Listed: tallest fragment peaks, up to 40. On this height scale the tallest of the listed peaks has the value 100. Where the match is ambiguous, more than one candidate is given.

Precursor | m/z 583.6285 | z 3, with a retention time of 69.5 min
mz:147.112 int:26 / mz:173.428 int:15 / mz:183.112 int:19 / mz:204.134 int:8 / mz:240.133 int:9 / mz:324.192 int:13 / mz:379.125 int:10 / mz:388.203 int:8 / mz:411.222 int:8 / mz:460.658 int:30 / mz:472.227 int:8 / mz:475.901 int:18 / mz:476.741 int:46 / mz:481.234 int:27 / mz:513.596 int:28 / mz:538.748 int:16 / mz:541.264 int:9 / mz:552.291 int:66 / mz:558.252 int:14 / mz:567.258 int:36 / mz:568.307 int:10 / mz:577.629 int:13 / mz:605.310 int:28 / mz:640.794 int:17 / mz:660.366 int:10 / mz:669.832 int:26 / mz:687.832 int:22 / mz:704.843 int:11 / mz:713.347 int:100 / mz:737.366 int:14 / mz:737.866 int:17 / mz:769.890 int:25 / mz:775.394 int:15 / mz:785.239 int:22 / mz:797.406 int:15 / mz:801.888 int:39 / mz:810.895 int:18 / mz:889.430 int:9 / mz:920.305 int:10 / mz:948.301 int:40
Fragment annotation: y1 +K = 147.112, y7^2+ = 476.741, y8^2+ +E = 541.264, y9^2+ +K = 605.310, y10^2+ +E = 669.832, y11^2+ +S = 713.347, y11^3+ = 475.901, y12^2+ +L = 769.890, y12^3+ = 513.596, b3 +(-17.03)-QVL = 324.192, b4 +S = 411.222, b7 +EKE = 797.406, b11^2+ = 687.832, b12^2+ +V = 737.366, b13^2+ +E = 801.888, b8-NH3^2+ = 472.227, a2 = 183.112, precursor-H2O^3+ = 577.629, b12^2+ isotope = 737.866
Rank 1: (-17.03)-QVLSEKEYREEVEK, 99%
Chemical formula: C76H121N19O28
Intensity explained: 54%
Bond coverage: 9 of 13
Precursor neutral mass: 1747.864 Da
Order taken from the database: Q1-V2, Y8-E11

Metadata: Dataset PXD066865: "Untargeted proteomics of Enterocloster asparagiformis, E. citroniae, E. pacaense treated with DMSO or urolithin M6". Conditions of this sample: material: cell lysate; treatment: vehicle (DMSO); time: 4 h. enzyme=trypsin. Tandem mass spectra were obtained on Orbitrap Fusion.